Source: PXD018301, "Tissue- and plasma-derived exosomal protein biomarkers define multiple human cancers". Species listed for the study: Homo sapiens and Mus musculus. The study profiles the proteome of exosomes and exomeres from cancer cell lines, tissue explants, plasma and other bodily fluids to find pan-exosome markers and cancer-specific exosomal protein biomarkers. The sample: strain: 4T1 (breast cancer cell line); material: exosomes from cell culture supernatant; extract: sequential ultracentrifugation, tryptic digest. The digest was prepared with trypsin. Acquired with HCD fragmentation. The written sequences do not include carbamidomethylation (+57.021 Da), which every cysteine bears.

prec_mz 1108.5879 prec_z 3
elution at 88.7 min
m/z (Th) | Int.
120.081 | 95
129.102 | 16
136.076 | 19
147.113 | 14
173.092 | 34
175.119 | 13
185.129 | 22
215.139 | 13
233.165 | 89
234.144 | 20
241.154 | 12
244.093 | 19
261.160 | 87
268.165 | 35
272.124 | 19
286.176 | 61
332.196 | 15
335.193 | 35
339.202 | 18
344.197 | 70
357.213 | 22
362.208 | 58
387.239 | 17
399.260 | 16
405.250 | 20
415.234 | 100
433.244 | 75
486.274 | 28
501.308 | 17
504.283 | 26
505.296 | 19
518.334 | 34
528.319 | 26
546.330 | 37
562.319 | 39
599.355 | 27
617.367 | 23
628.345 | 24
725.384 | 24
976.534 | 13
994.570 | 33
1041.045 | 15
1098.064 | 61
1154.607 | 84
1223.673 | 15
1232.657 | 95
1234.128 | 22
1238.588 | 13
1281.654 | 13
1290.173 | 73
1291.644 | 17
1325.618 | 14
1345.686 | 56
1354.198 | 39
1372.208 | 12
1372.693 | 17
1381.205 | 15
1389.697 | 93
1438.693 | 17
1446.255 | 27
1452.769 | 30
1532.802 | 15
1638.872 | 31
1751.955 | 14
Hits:
  FLTALAQDGVINEEALSVTELDRIYGGLTSK [near certain]
Mods: none
Theoretical neutral mass: 3322.7297 Da
Mass error: +3.7 ppm
Matched intensity: 81%
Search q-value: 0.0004
Source protein: Programmed cell death 6-interacting protein (Pdcd6ip, Q9WU78)
Position in protein: 584-614
Measured neutral mass: 3322.742 Da
Peak labels:
* 120.081 = imm(F)
* 129.102 = y1-H2O
* 136.076 = imm(Y)
* 147.113 = y1
* 173.092 = int TA
* 185.129 = int AL
* 215.139 = int LT
* 233.165 = a2
* 234.144 = y2
* 244.093 = int QD
* 261.160 = b2
* 268.165 = int LTA-H2O
* 272.124 = int DGV
* 286.176 = int LTA
* 335.193 = y3
* 344.197 = b3-H2O
* 357.213 = int TALA
* 362.208 = b3
* 399.260 = int LTAL
* 405.250 = a4
* 415.234 = b4-H2O
* 433.244 = b4
* 505.296 = y5
* 518.334 = a5
* 528.319 = b5-H2O
* 546.330 = b5
* 562.319 = y6
* 599.355 = b6-H2O
* 617.367 = b6
* 725.384 = y7
* 994.570 = y9
* 1041.045 = y19^2
* 1098.064 = y20^2
* 1154.607 = y21^2
* 1232.657 = y23^2
* 1281.654 = y24-NH3^2
* 1290.173 = y24^2
* 1345.686 = y25-NH3^2
* 1354.198 = y25^2
* 1381.205 = y26-NH3^2
* 1446.255 = y27^2
* 1452.769 = y13
* 1638.872 = y15
* 1751.955 = y16